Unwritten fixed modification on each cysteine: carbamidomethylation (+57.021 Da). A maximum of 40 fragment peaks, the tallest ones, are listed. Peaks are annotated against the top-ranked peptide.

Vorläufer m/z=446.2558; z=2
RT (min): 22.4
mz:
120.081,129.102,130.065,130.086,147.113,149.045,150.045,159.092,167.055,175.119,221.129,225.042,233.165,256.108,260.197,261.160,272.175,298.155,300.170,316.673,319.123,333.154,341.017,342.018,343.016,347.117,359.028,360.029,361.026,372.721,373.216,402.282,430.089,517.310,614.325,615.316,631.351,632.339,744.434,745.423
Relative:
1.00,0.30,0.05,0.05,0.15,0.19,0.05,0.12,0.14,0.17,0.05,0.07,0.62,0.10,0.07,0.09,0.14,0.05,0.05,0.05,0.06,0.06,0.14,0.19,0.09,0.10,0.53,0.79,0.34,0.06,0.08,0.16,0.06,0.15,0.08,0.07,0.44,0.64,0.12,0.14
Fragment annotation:
120.081,Imm-F
175.119,y1
233.165,a2
261.160,b2
402.282,y3
517.310,y4
614.325,y5-NH3
631.351,y5
Peptide: IFNDKVR (confidence 0.80); else FINDKVR (confidence 0.15)
Neutral mass: 890.497 Da

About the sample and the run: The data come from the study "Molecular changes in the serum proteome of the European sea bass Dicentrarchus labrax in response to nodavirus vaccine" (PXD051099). The sample is from Dicentrarchus labrax. Conditions of this sample: material: blood serum. Peptides were produced with trypsin as the protease. Acquisition instrument: Orbitrap Exploris 480.